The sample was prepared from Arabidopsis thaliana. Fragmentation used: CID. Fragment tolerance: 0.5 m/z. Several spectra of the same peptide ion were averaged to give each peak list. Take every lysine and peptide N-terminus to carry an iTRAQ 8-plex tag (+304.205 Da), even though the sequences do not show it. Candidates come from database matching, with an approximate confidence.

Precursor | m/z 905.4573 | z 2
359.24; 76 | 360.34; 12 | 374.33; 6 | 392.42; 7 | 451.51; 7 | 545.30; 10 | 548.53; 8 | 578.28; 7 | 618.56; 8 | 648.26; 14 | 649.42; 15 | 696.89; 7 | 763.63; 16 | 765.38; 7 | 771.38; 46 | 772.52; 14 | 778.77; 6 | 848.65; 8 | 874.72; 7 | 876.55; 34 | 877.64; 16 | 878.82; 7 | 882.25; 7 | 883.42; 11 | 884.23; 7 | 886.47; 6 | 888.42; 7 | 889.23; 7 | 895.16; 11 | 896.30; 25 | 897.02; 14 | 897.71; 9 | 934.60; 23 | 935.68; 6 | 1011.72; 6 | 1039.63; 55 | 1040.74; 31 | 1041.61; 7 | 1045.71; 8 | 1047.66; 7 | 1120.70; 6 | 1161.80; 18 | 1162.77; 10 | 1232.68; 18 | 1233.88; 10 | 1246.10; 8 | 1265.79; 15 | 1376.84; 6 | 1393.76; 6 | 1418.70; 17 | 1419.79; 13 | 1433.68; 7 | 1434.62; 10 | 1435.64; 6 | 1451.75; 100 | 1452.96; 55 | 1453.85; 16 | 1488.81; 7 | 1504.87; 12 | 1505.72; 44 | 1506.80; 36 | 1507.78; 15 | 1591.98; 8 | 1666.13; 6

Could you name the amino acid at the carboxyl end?
R, that is, arginine.

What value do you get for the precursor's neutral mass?
Mass (neutral) 1808.900 Da, computed as (m/z − 1.00728) × 2.

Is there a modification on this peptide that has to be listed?
None to report.

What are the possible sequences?
1. SWANLYPEADPSR: 0.99

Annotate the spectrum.
y3 at 359.24, y5 at 545.30, y7 at 771.38, y8 at 934.60, y9 at 1047.66, y10 at 1161.80, y11 at 1232.68, y12 at 1418.70, b1 at 392.42, b2 at 578.28, b3 at 649.42, b4 at 763.63, b5 at 876.55, b6 at 1039.63, b8 at 1265.79, b10 at 1451.75, b10-18 at 1433.68, a5 at 848.65, a6 at 1011.72, precursor-18^2+ at 896.30, y3 M+1 at 360.34, y7 M+1 at 772.52, b5 M+1 at 877.64, y8 M+1 at 935.68, b6 M+1 at 1040.74, y10 M+1 at 1162.77, y12 M+1 at 1419.79